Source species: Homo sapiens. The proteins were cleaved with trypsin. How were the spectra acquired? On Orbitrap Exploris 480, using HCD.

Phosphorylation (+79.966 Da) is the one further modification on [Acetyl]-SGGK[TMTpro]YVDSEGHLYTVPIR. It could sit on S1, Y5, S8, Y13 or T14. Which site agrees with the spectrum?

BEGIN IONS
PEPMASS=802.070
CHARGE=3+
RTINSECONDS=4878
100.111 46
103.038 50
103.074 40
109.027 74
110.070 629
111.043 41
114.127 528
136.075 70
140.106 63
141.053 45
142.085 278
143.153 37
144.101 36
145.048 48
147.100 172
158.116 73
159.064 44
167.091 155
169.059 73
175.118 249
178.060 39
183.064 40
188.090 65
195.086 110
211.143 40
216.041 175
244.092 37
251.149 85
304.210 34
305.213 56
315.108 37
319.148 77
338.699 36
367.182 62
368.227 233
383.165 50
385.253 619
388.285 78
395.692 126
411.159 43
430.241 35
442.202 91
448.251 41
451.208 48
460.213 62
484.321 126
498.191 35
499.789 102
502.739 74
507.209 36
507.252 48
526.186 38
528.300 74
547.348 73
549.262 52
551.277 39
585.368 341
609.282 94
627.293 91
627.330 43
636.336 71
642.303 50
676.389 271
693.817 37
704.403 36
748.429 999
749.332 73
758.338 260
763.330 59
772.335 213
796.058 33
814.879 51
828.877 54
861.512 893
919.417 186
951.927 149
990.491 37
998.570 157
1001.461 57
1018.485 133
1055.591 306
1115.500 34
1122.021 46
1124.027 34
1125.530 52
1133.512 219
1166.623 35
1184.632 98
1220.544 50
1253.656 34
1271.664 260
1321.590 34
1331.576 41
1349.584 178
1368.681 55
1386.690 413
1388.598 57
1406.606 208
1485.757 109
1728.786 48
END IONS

The fragment evidence, b7 at 1133.512, y11 at 1271.664 and y12 at 1386.690, agrees with Y5 but not with S8. Take b3 at 244.092, b4 at 676.389 and y14 at 1728.786: this evidence fits Y5 and not S1. Placement on Y5 fits y6 at 748.429, y7 at 861.512 and y12 at 1386.690; placement on Y13 does not. The peptide is [Acetyl]-SGGK[TMTpro]Y[Phospho]VDSEGHLYTVPIR; the site is Y5.

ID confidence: 99%
Peak annotations: 748.429 -> y6 | 861.512 -> y7 | 110.070 -> imm. H | 385.253 -> y3 | 1386.690 -> y12 | 585.368 -> y5 | 1055.591 -> y9 | 676.389 -> b4 | 1271.664 -> y11 | 175.118 -> y1 | 368.227 -> y3-NH3 | 1133.512 -> b7 | 772.335 -> b11(2+) | 1406.606 -> b10 | 919.417 -> b5 | 1349.584 -> b9 | 216.041 -> imm. Y(ph) | 998.570 -> y8 | 167.091 -> internal GH-CO | 951.927 -> b14-H2O(2+) | 1018.485 -> b6 | 484.321 -> y4 | 195.086 -> internal GH | 1485.757 -> y13 | 499.789 -> y8(2+) | 1184.632 -> y10 | 251.149 -> internal HL | 528.300 -> y9(2+) | 547.348 -> internal GGK[TMTpro] | 169.059 -> b2-H2O | 636.336 -> y11(2+) | 136.075 -> imm. Y | 460.213 -> b5(2+) | 763.330 -> b11-H2O(2+) | 1001.461 -> b6-NH3 | 1388.598 -> b10-H2O | 305.213 -> cleaved tag | 1368.681 -> y12-H2O | 828.877 -> b12(2+) | 1220.544 -> b8 | 1728.786 -> y14 | 451.208 -> b5-H2O(2+) | 627.330 -> y11-H2O(2+) | 411.159 -> internal SEGH | 1331.576 -> b9-H2O | 211.143 -> internal PI | 990.491 -> a6 | 244.092 -> b3 | 338.699 -> b4(2+) | 1166.623 -> y10-H2O | 1253.656 -> y11-H2O | 1321.590 -> a9 | 1115.500 -> b7-H2O | 796.058 -> precursor-H2O(3+)